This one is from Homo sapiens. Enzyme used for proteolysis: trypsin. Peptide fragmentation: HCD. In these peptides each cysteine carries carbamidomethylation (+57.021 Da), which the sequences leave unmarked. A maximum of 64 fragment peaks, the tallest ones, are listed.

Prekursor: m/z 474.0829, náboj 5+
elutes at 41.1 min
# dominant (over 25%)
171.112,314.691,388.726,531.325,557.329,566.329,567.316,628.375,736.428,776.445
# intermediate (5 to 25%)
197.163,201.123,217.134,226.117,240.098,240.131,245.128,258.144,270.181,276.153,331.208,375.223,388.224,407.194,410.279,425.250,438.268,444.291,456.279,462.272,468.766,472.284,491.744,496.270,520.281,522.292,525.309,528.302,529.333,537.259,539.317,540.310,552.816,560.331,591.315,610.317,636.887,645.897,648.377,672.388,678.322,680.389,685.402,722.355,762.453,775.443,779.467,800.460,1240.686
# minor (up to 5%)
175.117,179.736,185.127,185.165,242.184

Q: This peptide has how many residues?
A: 20 residues in total.

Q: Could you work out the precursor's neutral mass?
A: It is 2365.378 Da, since (m/z − 1.00728) × 5 gives that value.

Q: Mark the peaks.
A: 276.153 -> y2 +EK | 407.194 -> y3 +M | 520.281 -> y4 +L | 648.377 -> y5 +K | 672.388 -> y11++ | 736.428 -> y12++ +K | 800.460 -> y13++ +Q | 566.329 -> y14+++ +P | 242.184 -> b2 +KL | 456.279 -> b4 +VD | 557.329 -> b5 +T | 258.144 -> y2-H2O | 472.284 -> y8-H2O++ | 438.268 -> b4-H2O | 539.317 -> b5-H2O | 540.310 -> b5-NH3 | 529.333 -> a5

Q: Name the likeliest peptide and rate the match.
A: KLVDTLPQKPRESIIKLMEK, near certain, 99%

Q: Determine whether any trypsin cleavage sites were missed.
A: 3: after K1, R11 and K16.

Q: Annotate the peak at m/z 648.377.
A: The peak at m/z 648.377 is y5: the last 5 residues (KLMEK), charge 1+.